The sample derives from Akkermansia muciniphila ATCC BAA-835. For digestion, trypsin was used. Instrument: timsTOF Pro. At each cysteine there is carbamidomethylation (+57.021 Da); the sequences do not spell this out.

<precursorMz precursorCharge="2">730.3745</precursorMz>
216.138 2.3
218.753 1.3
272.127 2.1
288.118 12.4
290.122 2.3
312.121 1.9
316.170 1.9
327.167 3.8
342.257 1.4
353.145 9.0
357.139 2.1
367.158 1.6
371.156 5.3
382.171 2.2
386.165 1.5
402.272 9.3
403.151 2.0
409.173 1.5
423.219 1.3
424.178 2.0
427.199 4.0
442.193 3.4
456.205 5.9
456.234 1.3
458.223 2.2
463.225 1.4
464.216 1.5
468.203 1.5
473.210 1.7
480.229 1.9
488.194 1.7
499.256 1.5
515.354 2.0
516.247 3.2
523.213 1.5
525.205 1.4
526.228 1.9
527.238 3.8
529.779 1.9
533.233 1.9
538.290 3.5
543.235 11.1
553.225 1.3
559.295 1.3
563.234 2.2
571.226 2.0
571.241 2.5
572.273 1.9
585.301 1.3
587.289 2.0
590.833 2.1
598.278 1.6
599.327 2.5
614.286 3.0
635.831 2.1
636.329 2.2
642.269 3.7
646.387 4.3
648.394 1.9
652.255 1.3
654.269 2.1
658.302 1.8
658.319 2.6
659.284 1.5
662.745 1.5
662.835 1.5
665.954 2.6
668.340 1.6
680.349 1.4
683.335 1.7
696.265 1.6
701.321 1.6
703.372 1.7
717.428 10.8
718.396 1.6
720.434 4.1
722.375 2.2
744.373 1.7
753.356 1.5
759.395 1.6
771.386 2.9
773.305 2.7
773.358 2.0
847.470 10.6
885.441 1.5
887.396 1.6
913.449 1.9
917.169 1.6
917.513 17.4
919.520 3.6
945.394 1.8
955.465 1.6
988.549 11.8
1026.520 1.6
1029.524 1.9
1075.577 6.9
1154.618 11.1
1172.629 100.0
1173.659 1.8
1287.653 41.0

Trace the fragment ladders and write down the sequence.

The neutral mass of the precursor (m/z 730.3745, 2+) is 1458.734 Da.

Starting from water plus a proton (19.018), the y series reads from the C-terminus:
y ion 402.272: +383.254 = residues not identified by this step
y ion 515.354: +113.082 = L/I
y ion 646.387: +131.033 = M
y ion 717.428: +71.041 = A
y ion 917.513: +200.085 = perhaps A + E (order unknown)
y ion 988.549: +71.036 = A
y ion 1075.577: +87.028 = S
y ion 1172.629: +97.052 = P
y ion 1287.653: +115.024 = D
MH+ - last y ion: 172.09 = perhaps A + T (order unknown)

The b series is read from the N-terminus and starts from a proton (1.007):
b ion 288.118: +287.111 = perhaps T + W (order unknown)
b ion 543.235: +255.117 = residues not identified by this step
b ion 614.286: +71.051 = A
b ion 945.394: +331.108 = residues not identified by this step

Given the precursor mass, the b ion at 614.286 and the y ion at 717.428 break bonds that are 129.04 apart: E

Combined: (172.09 Da)DPSAAEAML(383.254 Da). These steps give only the mass of each gap. Mass does not tell L from I, so L stands for either.

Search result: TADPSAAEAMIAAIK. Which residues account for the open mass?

172.09 Da is TA, whose residues add up to 172.085.
383.254 Da is AAIK, whose residues add up to 383.253.
The whole peptide comes to 1458.739 Da, against 1458.734 measured.

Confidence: very strong
Fragment annotation: 402.272 is y4 | 515.354 is y5 | 646.387 is y6 | 717.428 is y7 | 917.513 is y9 | 988.549 is y10 | 1075.577 is y11 | 538.290 is y11 2+ | 1172.629 is y12 | 1287.653 is y13 | 288.118 is b3 | 543.235 is b6 | 614.286 is b7 | 945.394 is b10 | 529.779 is y11-NH3 2+ | 1154.618 is y12-H2O | 367.158 is b4-H2O | 316.170 is internal-AMI | 327.167 is internal-PSAA | 371.156 is internal-ADPS | 456.205 is internal-PSAAE